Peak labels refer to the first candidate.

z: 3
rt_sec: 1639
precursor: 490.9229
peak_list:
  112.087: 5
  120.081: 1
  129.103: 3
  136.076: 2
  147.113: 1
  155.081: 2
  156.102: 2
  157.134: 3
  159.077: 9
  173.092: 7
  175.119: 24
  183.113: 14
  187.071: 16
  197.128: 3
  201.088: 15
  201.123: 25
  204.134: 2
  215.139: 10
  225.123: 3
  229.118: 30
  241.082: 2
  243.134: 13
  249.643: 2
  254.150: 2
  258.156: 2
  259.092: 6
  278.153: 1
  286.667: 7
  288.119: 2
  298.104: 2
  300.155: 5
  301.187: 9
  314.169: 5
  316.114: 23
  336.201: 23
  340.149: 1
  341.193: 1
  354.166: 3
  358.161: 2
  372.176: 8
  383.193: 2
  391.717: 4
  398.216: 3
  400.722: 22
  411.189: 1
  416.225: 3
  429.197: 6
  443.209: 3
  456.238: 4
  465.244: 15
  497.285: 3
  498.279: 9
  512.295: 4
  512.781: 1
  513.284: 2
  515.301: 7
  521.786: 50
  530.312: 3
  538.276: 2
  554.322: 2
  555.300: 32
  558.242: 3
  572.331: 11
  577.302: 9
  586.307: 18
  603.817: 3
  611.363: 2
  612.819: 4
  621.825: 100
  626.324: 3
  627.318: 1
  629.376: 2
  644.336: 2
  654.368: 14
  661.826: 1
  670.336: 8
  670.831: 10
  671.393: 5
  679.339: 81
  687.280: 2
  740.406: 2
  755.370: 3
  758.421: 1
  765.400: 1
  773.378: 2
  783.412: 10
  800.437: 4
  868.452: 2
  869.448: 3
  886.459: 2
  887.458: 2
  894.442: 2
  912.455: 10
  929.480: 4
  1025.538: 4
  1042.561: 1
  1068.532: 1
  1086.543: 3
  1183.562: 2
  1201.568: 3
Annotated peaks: 175.12 is y1 +R; 515.30 is y4 +PSR; 258.16 is y4^2+; 572.33 is y5 +G; 286.67 is y5^2+; 671.39 is y6 +V; 336.20 is y6^2+; 800.44 is y7 +E; 400.72 is y7^2+; 929.48 is y8 +E; 465.24 is y8^2+; 1042.56 is y9 +L; 521.79 is y9^2+; 586.31 is y10^2+ +E; 621.83 is y11^2+ +A; 679.34 is y12^2+ +D; 229.12 is b2 +ID; 300.16 is b3 +A; 429.20 is b4 +E; 498.28 is y4-NH3; 249.64 is y4-NH3^2+; 555.30 is y5-NH3; 278.15 is y5-NH3^2+; 654.37 is y6-NH3; 783.41 is y7-NH3; 391.72 is y7-H2O^2+; 912.46 is y8-NH3; 456.24 is y8-H2O^2+; 1025.54 is y9-NH3; 512.78 is y9-H2O^2+; 577.30 is y10-H2O^2+; 612.82 is y11-H2O^2+; 670.34 is y12-H2O^2+; 670.83 is y12-NH3^2+; 411.19 is b4-H2O; 201.12 is a2; 155.08 is int(GP); 159.08 is int(DA-CO); 173.09 is int(AE-CO); 187.07 is int(DA); 201.09 is int(AE); 215.14 is int(EL-CO); 225.12 is int(EL-H2O); 241.08 is int(EE-H2O); 243.13 is int(EL); 254.15 is int(VGP); 259.09 is int(EE); 298.10 is int(DAE-H2O); 314.17 is int(AEL); 316.11 is int(DAE); 340.15 is int(EEV-H2O); 341.19 is int(PSR); 354.17 is int(ELE-H2O); 358.16 is int(EEV); 372.18 is int(ELE); 383.19 is int(EVGP); 398.22 is int(GPSR); 112.09 is imm R-NH3
ID: IDAELEEVGPSRR
Confidence in the match: very strong, 99%
Next best: none
PTMs: none | Molecular formula: C61H103N19O23 | Theoretical neutral mass: 1469.7474 Da | Error: -0.4 ppm | Explained intensity: 86% | Residues whose order the peaks leave open: P10-R12

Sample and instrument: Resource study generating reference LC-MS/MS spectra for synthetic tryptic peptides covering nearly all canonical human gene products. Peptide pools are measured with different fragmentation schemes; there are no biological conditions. Sample conditions: run type: standard. Acquired with HCD fragmentation. Origin: chemical peptide synthesis.